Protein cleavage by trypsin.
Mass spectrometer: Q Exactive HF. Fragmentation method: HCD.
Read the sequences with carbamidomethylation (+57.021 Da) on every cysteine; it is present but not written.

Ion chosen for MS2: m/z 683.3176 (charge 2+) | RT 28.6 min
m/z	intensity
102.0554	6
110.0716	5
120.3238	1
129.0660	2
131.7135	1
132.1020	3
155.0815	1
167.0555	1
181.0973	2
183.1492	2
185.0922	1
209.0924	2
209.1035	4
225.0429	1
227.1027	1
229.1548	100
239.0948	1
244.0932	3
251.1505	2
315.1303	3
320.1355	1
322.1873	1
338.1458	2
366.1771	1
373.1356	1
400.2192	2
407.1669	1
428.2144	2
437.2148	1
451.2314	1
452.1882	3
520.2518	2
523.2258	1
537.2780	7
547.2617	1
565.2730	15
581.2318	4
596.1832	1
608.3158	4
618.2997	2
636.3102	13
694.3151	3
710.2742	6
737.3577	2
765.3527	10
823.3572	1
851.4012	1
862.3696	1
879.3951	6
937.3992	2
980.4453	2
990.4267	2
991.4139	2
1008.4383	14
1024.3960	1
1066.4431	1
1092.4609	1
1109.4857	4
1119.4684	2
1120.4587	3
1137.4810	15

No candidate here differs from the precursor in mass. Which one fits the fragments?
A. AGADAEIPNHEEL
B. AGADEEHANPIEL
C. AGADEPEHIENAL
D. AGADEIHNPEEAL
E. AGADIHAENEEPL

Choice E (AGADIHAENEEPL). Matched b and y ions: 3 for A, 4 for B, 3 for C, 4 for D and 11 for E.

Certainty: 0.99
Explained peaks: 102.0554 (imm E); 110.0716 (imm H); 129.0660 (b2); 132.1020 (y1); 209.0924 (internal EP-H2O); 209.1035 (internal HA); 227.1027 (internal EP); 229.1548 (y2); 244.0932 (internal EN); 251.1505 (internal IH); 315.1303 (b4); 320.1355 (internal HAE-H2O); 322.1873 (internal IHA); 338.1458 (internal HAE); 366.1771 (internal DIH); 373.1356 (internal ENE); 400.2192 (a5); 428.2144 (b5); 437.2148 (internal ADIH); 451.2314 (internal IHAE); 452.1882 (internal HAEN); 537.2780 (a6); 547.2617 (b6-H2O); 565.2730 (b6); 608.3158 (a7); 618.2997 (b7-H2O); 636.3102 (b7); 737.3577 (a8); 765.3527 (b8); 851.4012 (a9); 862.3696 (b9-NH3); 879.3951 (b9); 980.4453 (a10); 990.4267 (b10-H2O); 991.4139 (b10-NH3); 1008.4383 (b10); 1109.4857 (a11); 1119.4684 (b11-H2O); 1120.4587 (b11-NH3); 1137.4810 (b11)